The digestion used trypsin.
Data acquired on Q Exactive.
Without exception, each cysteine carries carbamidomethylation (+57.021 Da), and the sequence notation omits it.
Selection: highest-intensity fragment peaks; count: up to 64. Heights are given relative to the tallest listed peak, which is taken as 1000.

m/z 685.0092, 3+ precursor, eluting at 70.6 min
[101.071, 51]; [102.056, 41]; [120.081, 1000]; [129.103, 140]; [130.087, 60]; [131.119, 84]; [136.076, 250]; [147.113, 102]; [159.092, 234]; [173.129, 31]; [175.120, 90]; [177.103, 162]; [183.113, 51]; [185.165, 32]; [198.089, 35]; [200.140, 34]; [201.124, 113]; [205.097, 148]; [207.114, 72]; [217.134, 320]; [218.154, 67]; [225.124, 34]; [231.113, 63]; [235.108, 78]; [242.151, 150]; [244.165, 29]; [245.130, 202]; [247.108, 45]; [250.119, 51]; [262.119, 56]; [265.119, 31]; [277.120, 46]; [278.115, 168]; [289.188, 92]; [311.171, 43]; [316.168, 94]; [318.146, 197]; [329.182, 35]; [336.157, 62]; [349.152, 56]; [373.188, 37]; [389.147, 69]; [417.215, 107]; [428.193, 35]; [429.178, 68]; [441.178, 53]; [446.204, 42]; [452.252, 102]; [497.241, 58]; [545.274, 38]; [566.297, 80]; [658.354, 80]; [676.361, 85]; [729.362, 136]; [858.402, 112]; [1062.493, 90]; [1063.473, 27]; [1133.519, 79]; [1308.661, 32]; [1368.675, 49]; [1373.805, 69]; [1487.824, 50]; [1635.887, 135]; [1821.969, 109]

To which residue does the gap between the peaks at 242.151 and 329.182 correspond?
Delta = 87.031; match: serine (S) (residue mass 87.032).

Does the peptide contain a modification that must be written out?
No modification to report.

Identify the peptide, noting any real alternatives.
IQSFTVPFAGFEYNYAAK (prob. 99%)

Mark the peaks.
* 147.113 = y1
* 218.154 = y2
* 289.188 = y3
* 452.252 = y4
* 566.297 = y5
* 729.362 = y6
* 858.402 = y7
* 1062.493 = y9
* 1133.519 = y10
* 242.151 = b2
* 329.182 = b3
* 676.361 = b6
* 129.103 = y1-H2O
* 130.087 = y1-NH3
* 200.140 = y2-H2O
* 201.124 = y2-NH3
* 225.124 = b2-NH3
* 311.171 = b3-H2O
* 658.354 = b6-H2O
* 177.103 = internal GF-CO
* 205.097 = internal GF
* 207.114 = internal SF-CO
* 217.134 = internal PF-CO
* 235.108 = internal SF
* 245.130 = internal PF
* 250.119 = internal YN-CO
* 277.120 = internal FE
* 278.115 = internal YN
* 316.168 = internal PFA
* 318.146 = internal SFT-H2O
* 336.157 = internal SFT
* 349.152 = internal NYA
* 373.188 = internal PFAG
* 441.178 = internal YNY
* 101.071 = Imm-Q
* 102.056 = Imm-E
* 120.081 = Imm-F
* 136.076 = Imm-Y

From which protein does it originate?
Glucose-6-phosphate isomerase (pgi, A0A0B7H033, Treponema phagedenis), residues 36 to 53.

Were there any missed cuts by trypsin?
None were missed.

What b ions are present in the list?
b2, b3 and b6.